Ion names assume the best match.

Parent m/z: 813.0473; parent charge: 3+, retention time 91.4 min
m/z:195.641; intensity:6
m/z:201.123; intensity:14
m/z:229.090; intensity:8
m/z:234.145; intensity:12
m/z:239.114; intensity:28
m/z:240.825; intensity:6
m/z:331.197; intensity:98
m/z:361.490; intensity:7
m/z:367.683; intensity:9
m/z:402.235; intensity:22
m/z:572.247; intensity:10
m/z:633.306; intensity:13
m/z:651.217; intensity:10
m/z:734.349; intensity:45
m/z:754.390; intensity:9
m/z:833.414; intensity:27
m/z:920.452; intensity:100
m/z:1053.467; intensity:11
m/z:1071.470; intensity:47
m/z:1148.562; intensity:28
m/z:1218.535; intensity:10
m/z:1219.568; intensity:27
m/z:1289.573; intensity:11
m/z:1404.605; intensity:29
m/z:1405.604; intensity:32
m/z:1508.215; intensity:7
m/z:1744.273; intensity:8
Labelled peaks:
234.145 → y_2 +SK
331.197 → y_3 +P
402.235 → y_4 +A
633.306 → y_6 +C[Carbamidomethyl]A
734.349 → y_7 +T
367.683 → y_7^2+
833.414 → y_8 +V
920.452 → y_9 +S
1148.562 → y_11 +DI
239.114 → b_2 +HT
754.390 → b_7
1071.470 → b_10 +SDD
1218.535 → b_11 +F
1289.573 → b_12 +A
1404.605 → b_13 +D
1053.467 → b_10-18
201.123 → int SL
1405.604 → b_13 isotope
Candidate sequences:
#1 HTPFASLSDDFADISVTC[Carbamidomethyl]AAPSK [99%]
PTMs: carbamidomethylation on C18
Calculated mass: 2436.1267 Da
Explained intensity: 86%
Bonds covered: 13 of 22
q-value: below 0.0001
Protein: Cystathionine beta-lyase PatB (patB, Q08432)
Protein positions: 212-234
Organism: Bacillus subtilis
Residues whose order the peaks leave open: H1-T2, P3-L7, S8-D10, C18-A19, S22-K23

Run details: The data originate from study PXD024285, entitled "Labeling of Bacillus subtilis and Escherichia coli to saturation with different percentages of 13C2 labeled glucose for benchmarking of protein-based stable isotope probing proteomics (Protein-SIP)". Species listed for the study: Escherichia coli and Bacillus subtilis subsp. subtilis 6051-HGW. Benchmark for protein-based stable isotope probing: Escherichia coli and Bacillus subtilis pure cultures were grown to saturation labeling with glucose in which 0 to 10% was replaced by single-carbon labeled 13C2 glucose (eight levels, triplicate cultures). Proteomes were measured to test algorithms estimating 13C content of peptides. The sample: strain: ATCC 6051; material: cells; medium: Bacillus minimal medium with glucose; treatment: glucose-2-13C labeling; dose: 0% 13C2 glucose (natural abundance). Digestion was done with trypsin. Instrument and fragmentation method: Q Exactive Plus, HCD.